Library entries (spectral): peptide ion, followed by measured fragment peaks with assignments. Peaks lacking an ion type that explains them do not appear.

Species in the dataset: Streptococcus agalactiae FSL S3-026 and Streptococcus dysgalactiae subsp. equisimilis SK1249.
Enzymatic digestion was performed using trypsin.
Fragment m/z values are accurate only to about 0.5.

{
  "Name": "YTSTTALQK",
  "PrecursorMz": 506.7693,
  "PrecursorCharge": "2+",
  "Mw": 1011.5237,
  "data": [[237.09,20.9,"a2+"],[247.04,6.1,"b2-H2O+"],[265.08,35.1,"b2+"],[334.12,4.5,"b3-H2O+"],[435.12,3.7,"b4-H2O+"],[453.25,6.6,"b4+"],[459.29,6.5,"y4+"],[497.89,67.7,"prec-H2O++"],[560.32,7.6,"y5+"],[661.38,7.4,"y6+"],[730.38,8.6,"y7-H2O+"],[748.41,100.0,"y7+"],[749.39,39.8,"y7+ M+1"],[866.40,4.9,"b8+"]]
}
P(correct): 99%

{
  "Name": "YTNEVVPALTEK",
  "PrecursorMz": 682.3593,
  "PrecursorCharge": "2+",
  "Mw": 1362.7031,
  "data": [[265.08,5.6,"b2+"],[377.22,12.2,"y3+"],[508.34,21.4,"b4+"],[509.35,7.7,"b4+ M+1"],[550.53,20.8,"y10++"],[589.26,10.6,"b5-H2O+"],[590.38,16.5,"b5-NH3+"],[591.36,8.1,"b5-NH3+ M+1"],[601.02,5.1,"y11++"],[607.29,43.3,"b5+"],[608.37,15.1,"b5+ M+1"],[640.37,5.8,"y6-H2O+"],[658.41,100.0,"y6+"],[659.39,40.6,"y6+ M+1"],[706.36,38.2,"b6+"],[707.36,16.1,"b6+ M+1"],[757.47,88.9,"y7+"],[758.52,32.8,"y7+ M+1"],[856.53,36.6,"y8+"],[857.56,19.3,"y8+ M+1"],[985.71,8.6,"y9+"],[987.67,12.8,"b9+"],[1099.70,13.7,"y10+"],[1100.63,6.0,"y10+ M+1"]]
}
P(correct): 99%